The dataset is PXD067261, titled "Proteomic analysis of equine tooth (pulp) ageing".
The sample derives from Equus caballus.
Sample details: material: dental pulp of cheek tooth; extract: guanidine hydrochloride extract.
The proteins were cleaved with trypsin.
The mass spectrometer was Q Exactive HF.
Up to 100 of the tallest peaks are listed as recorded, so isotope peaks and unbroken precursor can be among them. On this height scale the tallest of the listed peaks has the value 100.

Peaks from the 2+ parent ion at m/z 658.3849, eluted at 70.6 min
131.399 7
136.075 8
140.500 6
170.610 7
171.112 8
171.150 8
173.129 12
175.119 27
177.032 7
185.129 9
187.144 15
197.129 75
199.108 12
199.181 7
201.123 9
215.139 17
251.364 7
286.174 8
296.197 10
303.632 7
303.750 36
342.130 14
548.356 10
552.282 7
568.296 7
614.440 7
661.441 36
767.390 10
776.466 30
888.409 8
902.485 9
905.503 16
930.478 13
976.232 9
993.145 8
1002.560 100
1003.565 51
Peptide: LTVPEDLLIFR
Confidence: near certain, 99%
Modifications: none | Molecular formula: C62H102N14O17 | Calculated mass: 1314.7547 Da | Error: +0.4 ppm | Backbone bonds with an ion: 7 of 10 | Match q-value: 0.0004 | Precursor neutral mass: 1314.755 Da
Peaks accounted for:
175.119	y1
548.356	y4
661.441	y5
776.466	y6
905.503	y7
1002.560	y8
215.139	b2
197.129	b2-H2O
296.197	b3-H2O
187.144	a2
173.129	internal TV-CO
201.123	internal TV
342.130	internal PED
568.296	internal PEDLL
1003.565	y8 iso1